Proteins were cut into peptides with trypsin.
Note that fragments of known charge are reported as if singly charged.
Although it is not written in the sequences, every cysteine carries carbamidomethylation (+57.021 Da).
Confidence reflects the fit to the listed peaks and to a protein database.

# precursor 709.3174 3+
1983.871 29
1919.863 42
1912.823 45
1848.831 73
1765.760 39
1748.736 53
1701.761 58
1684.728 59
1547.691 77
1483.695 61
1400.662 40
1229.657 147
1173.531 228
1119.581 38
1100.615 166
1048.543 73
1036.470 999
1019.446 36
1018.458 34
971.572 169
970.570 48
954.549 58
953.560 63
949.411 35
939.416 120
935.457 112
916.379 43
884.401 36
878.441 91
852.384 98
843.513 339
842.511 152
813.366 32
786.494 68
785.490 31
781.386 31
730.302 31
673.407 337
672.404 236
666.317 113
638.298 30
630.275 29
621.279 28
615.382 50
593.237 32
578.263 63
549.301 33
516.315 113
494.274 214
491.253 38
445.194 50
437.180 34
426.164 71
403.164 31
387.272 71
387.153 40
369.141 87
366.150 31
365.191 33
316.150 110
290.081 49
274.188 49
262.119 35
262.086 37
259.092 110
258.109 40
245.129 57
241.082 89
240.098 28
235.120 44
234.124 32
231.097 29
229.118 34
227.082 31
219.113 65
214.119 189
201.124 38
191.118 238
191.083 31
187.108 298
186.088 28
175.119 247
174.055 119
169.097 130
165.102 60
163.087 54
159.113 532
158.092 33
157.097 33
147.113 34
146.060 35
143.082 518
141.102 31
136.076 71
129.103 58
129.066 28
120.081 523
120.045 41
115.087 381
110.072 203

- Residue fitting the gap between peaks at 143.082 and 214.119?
  The spacing comes out at 71.037. That corresponds to alanine (A), residue mass 71.037.

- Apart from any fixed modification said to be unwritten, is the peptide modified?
  Yes, this peptide carries dioxidation on W5 and oxidation on M6.

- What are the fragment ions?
  175.119 y1 +R | 494.274 y4 +FAT | 666.317 y6 +GD | 852.384 y8 +GE | 939.416 y9 +S | 1036.470 y10 +P | 1173.531 y11 +H | 1400.662 y13 +NL | 1547.691 y14 +M(ox) | 1765.760 y15 +W(diox) | 1912.823 y16 +F | 1983.871 y17 +A | 143.082 b2 +AA | 214.119 b3 +A | 158.092 y1-NH3 | 165.102 y3-H2O++ | 1018.458 y10-H2O | 1019.446 y10-NH3 | 578.263 y11-H2O++ | 1483.695 y14-CH4SO | 1701.761 y15-CH4SO | 1748.736 y15-NH3 | 1848.831 y16-CH4SO | 1919.863 y17-CH4SO | 115.087 a2 | 191.118 AF-CO internal | 219.113 AF internal | 235.120 HP internal | 262.086 M(ox)N internal | 365.191 NLH internal | 366.150 FW(diox) internal | 437.180 AFW(diox) internal | 593.237 W(diox)M(ox)NL internal | 110.072 imm. H | 120.081 imm. F

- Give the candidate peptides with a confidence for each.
  AAAFW(diox)M(ox)NLHPSGEGDFATR - probable, 90%

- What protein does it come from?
  procollagen-proline 4-dioxygenase (LOC118282117, A0A2H1V446, Spodoptera frugiperda), residues 484 to 502.

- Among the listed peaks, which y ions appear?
  y1, y4, y6, y8, y9, y10, y11, y13, y14, y15, y16 and y17.

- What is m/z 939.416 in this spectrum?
  The peak at m/z 939.416 is assigned to y9, which represents the last 9 residues (SGEGDFATR), charge 1+.